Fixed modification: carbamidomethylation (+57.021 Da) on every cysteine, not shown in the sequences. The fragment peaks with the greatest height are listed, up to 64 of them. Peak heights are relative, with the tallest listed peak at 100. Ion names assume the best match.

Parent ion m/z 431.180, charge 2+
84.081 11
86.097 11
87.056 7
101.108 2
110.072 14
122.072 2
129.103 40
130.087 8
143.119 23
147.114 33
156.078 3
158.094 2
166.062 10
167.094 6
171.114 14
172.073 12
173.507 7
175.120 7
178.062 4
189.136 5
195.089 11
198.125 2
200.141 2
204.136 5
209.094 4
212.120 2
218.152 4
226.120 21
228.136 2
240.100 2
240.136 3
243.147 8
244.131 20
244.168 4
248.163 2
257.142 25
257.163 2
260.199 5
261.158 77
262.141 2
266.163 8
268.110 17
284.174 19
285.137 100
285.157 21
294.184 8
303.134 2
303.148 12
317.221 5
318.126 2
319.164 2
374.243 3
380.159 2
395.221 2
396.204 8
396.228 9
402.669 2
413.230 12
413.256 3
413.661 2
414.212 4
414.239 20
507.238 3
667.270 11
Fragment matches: y1 (175.120) | y4 (507.238) | y5 (667.270) | y6^2 (402.669) | b2 (195.089) | y1-17 (158.094) | y2-17 (318.126) | a2 (167.094) | imm. H (110.072)
Top candidate: GHCTACR
Reliability: 0.90
PTMs: only the fixed ones
Molecular formula: C31H52N14O11S2
Explained intensity: 8%
Backbone bonds with an ion: 4 of 6
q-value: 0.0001

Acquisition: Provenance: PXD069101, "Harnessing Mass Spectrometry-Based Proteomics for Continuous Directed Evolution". The origin of the sample is Saccharomyces cerevisiae. Recorded for this sample: method: nano C18 LC, Orbitrap Fusion DDA, label-free. Digestion: trypsin. Fragmentation method: HCD.